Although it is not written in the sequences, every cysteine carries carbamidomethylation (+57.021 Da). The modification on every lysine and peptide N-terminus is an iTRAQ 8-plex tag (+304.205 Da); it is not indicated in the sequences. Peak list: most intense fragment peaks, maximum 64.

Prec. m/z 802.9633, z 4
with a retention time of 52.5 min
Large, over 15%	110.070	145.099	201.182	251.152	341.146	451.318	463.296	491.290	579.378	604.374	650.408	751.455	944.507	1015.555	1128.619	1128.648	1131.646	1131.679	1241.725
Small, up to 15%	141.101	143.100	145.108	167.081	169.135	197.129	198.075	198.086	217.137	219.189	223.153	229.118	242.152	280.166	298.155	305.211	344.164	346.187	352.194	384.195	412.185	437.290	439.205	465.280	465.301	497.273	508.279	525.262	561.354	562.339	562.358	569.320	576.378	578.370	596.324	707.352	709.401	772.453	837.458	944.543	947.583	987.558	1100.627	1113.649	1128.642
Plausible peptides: {"WLPAGDALLQMITIHLPSPVTAQK": "99%"}
Mods: only the fixed ones; Molecular formula: C134[13C]14H242N36[15N]2O38S; Error: -1.9 ppm; Bonds covered: 13 of 23; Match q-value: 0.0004
Labelled peaks: 451.318 is y1+, 579.378 is y2+, 650.408 is y3+, 751.455 is y4+, 947.583 is y6+, 1131.679 is y8+, 491.290 is b1+, 604.374 is b2+, 772.453 is b4+, 944.507 is b6+, 1015.555 is b7+, 1128.642 is b8+, 1241.725 is b9+, 1131.646 is b18++, 562.358 is y2-NH3+, 465.280 is y6-H2O++, 1113.649 is y8-H2O+, 463.296 is a1+, 576.378 is a2+, 987.558 is a7+, 169.135 is int PV-CO, 197.129 is int PV, 223.153 is int IH-CO, 242.152 is int LQ, 251.152 is int IH, 341.146 is int PAGD, 412.185 is int PAGDA, 497.273 is int PVTAQ, 110.070 is imm H, 305.211 is intact tag

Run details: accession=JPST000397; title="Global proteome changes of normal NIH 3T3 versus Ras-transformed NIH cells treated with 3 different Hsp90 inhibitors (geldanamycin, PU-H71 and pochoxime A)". Sampled organism(s): Mus musculus. Sample conditions: material: cultured fibroblast cells; time: 24 h treatment; medium: DMEM with 10% fetal bovine serum; mixed in run: normal NIH-3T3 and Ras-transformed NIH-3T3 cells treated with vehicle (DMSO), geldanamycin, PU-H71 or pochoxime A. Proteins were cut into peptides with trypsin. The peptides were measured on TripleTOF 5600.